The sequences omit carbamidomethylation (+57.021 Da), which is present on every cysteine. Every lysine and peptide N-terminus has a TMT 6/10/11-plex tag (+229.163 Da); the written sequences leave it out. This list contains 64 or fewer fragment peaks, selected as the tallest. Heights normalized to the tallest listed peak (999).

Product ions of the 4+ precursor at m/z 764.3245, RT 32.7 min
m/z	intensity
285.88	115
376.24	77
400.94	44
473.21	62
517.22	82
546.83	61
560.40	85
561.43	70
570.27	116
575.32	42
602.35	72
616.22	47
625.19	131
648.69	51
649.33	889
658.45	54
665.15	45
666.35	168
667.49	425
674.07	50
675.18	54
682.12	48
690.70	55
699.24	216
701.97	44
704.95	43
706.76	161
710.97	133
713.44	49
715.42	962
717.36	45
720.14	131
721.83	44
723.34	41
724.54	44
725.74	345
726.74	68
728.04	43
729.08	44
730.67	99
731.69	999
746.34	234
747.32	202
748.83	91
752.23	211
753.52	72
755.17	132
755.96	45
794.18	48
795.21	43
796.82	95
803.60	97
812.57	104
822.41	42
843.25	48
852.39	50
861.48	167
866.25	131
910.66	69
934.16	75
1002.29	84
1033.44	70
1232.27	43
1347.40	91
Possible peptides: {"QDTSSEGVSNVEDQNDS(ph)DST(ph)PPK": "low", "QDTSSEGVSNVEDQNDS(ph)DS(ph)TPPK": "very low", "QDTSSEGVSNVEDQNDSDS(ph)T(ph)PPK": "very low"}
The site of the modification is ambiguous.
Protein: Zinc finger E-box-binding homeobox 1 (ZEB1, P37275)
Organism: Homo sapiens
Neutral mass: 3053.269 Da
Peak annotations (top candidate): y3 at 570.27 | y3++ at 285.88 | y11++ at 796.82 | y12++ at 861.48 | b8 at 1033.44 | b8++ at 517.22 | b11++ at 667.49 | b12++ at 731.69 | y12-H3PO4++ at 812.57 | b11-H2O++ at 658.45 | b17-H3PO4++ or y15-H2O++ at 1002.29

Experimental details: Organism(s): Homo sapiens. Sample conditions: strain: HEK293T; material: cells; extract: phosphopeptide enrichment (Fe-NTA); fraction: 2. Proteolysis: trypsin. Run on Orbitrap Fusion Lumos, fragmented with CID. Fragment masses are of low resolution, good to about 0.5 m/z.